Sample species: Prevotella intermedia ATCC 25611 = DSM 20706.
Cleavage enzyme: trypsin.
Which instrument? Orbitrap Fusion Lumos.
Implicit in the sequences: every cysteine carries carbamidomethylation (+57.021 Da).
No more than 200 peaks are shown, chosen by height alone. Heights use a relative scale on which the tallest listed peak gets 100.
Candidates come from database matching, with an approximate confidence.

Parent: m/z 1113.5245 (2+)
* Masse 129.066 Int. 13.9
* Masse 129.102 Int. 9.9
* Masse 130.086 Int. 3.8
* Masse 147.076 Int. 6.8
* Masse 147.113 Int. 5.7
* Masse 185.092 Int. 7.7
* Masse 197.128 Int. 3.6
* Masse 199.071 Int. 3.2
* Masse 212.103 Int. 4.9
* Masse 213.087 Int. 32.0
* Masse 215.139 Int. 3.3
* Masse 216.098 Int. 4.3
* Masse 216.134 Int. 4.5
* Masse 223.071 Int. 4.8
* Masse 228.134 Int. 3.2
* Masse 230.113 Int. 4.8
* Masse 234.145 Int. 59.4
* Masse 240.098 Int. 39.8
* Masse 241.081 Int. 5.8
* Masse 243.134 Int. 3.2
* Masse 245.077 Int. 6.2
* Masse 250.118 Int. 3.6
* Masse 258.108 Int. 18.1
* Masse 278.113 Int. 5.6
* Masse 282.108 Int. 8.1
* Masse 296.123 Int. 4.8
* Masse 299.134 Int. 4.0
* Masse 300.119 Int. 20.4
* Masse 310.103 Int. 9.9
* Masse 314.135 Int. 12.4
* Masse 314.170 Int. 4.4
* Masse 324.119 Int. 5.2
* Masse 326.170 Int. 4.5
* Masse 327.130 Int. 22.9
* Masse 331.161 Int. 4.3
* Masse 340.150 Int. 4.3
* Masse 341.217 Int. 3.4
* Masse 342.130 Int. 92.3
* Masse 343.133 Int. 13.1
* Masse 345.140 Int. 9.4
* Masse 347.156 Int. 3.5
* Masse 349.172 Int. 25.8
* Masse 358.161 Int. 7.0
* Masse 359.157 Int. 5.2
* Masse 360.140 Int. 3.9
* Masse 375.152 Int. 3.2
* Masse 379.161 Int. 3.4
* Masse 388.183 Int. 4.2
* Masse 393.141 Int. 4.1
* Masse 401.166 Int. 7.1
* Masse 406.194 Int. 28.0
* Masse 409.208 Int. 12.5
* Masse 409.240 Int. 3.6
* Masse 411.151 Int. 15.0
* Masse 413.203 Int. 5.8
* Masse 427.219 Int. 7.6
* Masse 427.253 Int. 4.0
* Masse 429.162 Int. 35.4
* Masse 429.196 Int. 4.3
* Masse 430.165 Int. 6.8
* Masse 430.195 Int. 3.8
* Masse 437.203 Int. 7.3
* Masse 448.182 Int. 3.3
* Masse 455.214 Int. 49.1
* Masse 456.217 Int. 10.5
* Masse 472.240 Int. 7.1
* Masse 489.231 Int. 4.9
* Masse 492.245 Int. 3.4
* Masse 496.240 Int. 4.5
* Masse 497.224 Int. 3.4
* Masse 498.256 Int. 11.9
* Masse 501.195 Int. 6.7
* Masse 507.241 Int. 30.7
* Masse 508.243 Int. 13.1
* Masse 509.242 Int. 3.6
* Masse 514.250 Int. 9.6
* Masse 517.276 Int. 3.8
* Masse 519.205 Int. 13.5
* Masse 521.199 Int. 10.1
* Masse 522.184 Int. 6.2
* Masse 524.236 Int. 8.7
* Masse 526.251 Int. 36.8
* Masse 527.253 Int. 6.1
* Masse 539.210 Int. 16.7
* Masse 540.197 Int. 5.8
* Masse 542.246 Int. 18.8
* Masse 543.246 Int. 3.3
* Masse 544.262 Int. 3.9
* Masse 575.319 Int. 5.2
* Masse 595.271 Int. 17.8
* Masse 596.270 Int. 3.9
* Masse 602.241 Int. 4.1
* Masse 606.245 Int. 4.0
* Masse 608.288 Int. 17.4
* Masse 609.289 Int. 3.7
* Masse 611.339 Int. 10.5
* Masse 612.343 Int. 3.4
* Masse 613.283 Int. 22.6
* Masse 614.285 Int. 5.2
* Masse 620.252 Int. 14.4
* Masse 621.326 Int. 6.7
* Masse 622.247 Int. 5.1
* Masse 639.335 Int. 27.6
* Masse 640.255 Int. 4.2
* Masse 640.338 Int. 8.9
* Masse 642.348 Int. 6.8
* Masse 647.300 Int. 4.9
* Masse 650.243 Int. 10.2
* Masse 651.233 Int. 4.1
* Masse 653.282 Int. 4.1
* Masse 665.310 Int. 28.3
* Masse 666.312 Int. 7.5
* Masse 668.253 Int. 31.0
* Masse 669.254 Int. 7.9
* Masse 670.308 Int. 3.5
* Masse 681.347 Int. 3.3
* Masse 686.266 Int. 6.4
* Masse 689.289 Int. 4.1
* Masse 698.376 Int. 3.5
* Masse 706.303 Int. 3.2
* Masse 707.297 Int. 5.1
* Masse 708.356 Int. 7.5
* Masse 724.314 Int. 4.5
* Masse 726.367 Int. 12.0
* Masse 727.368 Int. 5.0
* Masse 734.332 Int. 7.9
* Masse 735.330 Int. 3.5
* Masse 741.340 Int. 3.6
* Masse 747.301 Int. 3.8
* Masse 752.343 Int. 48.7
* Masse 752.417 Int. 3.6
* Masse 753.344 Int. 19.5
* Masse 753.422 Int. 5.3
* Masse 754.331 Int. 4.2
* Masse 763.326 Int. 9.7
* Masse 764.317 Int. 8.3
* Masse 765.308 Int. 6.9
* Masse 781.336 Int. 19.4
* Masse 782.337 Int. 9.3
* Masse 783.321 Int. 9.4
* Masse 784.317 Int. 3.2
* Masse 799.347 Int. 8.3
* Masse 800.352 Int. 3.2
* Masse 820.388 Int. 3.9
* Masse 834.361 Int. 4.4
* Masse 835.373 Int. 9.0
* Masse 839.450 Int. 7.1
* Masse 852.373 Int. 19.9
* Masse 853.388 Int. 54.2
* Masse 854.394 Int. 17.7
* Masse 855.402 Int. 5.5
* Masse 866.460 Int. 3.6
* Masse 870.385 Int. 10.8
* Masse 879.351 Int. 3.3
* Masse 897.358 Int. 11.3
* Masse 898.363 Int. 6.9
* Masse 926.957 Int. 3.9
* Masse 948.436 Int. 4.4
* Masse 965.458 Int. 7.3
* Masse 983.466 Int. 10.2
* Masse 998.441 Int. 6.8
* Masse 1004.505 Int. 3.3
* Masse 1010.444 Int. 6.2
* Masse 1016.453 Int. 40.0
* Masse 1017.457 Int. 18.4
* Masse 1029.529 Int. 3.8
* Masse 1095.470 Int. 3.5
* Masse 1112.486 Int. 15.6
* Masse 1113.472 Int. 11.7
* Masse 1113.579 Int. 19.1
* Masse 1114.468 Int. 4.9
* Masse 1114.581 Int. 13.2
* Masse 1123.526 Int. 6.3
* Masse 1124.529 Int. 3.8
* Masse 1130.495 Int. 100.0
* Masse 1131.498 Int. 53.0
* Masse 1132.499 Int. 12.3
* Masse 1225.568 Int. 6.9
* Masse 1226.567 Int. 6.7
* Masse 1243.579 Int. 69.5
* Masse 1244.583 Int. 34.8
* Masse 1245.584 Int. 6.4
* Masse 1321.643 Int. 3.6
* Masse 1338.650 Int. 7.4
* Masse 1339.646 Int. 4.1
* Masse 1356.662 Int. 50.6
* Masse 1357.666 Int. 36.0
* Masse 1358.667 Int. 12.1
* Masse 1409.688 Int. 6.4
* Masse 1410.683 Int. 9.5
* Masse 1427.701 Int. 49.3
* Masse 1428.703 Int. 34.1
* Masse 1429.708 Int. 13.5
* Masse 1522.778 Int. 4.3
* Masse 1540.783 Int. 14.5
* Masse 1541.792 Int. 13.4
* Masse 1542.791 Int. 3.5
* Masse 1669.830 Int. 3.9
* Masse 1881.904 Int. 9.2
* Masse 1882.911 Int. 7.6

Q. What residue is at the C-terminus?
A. Lysine [K].

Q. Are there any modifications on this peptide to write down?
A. Yes, specifically deamidation on N19.

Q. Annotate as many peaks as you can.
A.
| m/z | ion |
|---|---|
| 147.11 | y1 |
| 234.15 | y2 |
| 349.17 | y3 |
| 406.19 | y4 |
| 507.24 | y5 |
| 608.29 | y6 |
| 665.31 | y7 |
| 752.34 | y8 |
| 853.39 | y9 |
| 1016.45 | y10 |
| 1130.50 | y11 |
| 1243.58 | y12 |
| 1356.66 | y13 |
| 1427.70 | y14 |
| 1540.78 | y15 |
| 1669.83 | y16 |
| 1881.90 | y18 |
| 258.11 | b2 |
| 345.14 | b3 |
| 686.27 | b6 |
| 799.35 | b7 |
| 870.39 | b8 |
| 983.47 | b9 |
| 129.10 | y1-H2O |
| 130.09 | y1-NH3 |
| 216.13 | y2-H2O |
| 331.16 | y3-H2O |
| 388.18 | y4-H2O |
| 489.23 | y5-H2O |
| 647.30 | y7-H2O |
| 734.33 | y8-H2O |
| 835.37 | y9-H2O |
| 998.44 | y10-H2O |
| 1225.57 | y12-H2O |
| 613.28 | y12-H2O++ |
| 1338.65 | y13-H2O |
| 1409.69 | y14-H2O |
| 1410.68 | y14-NH3 |
| 1522.78 | y15-H2O |
| 240.10 | b2-H2O |
| 241.08 | b2-NH3 |
| 327.13 | b3-H2O |
| 539.21 | b5-H2O |
| 540.20 | b5-NH3 |
| 668.25 | b6-H2O |
| 781.34 | b7-H2O |
| 852.37 | b8-H2O |
| 965.46 | b9-H2O |
| 230.11 | a2 |
| 185.09 | internal SP |
| 213.09 | internal PD |
| 215.14 | internal EL-CO |
| 216.10 | internal QS |
| 228.13 | internal IN |
| 243.13 | internal EL |
| 245.08 | internal DE |
| 250.12 | internal NY-CO |
| 278.11 | internal NY |
| 282.11 | internal SPD-H2O |
| 300.12 | internal SPD |
| 314.17 | internal ELA |
| 324.12 | internal PDE-H2O |
| 340.15 | internal DEL-H2O |
| 341.22 | internal LIN |
| 342.13 | internal PDE |
| 347.16 | internal TSGT |
| 358.16 | internal DEL |
| 375.15 | internal TTGN[Deamidated] |
| 379.16 | internal NYT |
| 427.25 | internal ELAL |
| 429.16 | internal SPDE |
| 429.20 | internal DELA |
| 455.21 | internal PDEL |
| 492.25 | internal INYT |
| 526.25 | internal PDELA |
| 639.34 | internal PDELAL |
| 343.13 | internal PDE iso1 |
| 430.17 | internal SPDE iso1 |
| 456.22 | internal PDEL iso1 |
| 508.24 | y5 iso1 |
| 509.24 | y5 iso2 |
| 527.25 | internal PDELA iso1 |
| 609.29 | y6 iso1 |
| 640.34 | internal PDELAL iso1 |
| 666.31 | y7 iso1 |
| 669.25 | b6-H2O iso1 |
| 735.33 | y8-H2O iso1 |
| 753.34 | y8 iso1 |
| 782.34 | b7-H2O iso1 |
| 800.35 | b7 iso1 |
| 854.39 | y9 iso1 |
| 855.40 | y9 iso2 |
| 1017.46 | y10 iso1 |
| 1131.50 | y11 iso1 |
| 1132.50 | y11 iso2 |
| 1226.57 | y12-H2O iso1 |
| 1244.58 | y12 iso1 |
| 1245.58 | y12 iso2 |
| 1339.65 | y13-H2O iso1 |
| 1357.67 | y13 iso1 |
| 1358.67 | y13 iso2 |
| 1428.70 | y14 iso1 |
| 1429.71 | y14 iso2 |
| 1541.79 | y15 iso1 |
| 1542.79 | y15 iso2 |
| 1882.91 | y18 iso1 |

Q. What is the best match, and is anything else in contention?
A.
1) EQSPDELALINYTSGTTGN[Deamidated]SK - 0.99

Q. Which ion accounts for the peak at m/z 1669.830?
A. m/z 1669.830, ion y16, the last 16 residues (ELALINYTSGTTGNSK), charge 1+.

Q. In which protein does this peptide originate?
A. AMP-binding enzyme (CTI18_09265, A0A0H5B7E6), residues 173 to 193 (other genes whose proteins hold it: 7).

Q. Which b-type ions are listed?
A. b2, b3, b6, b7, b8 and b9.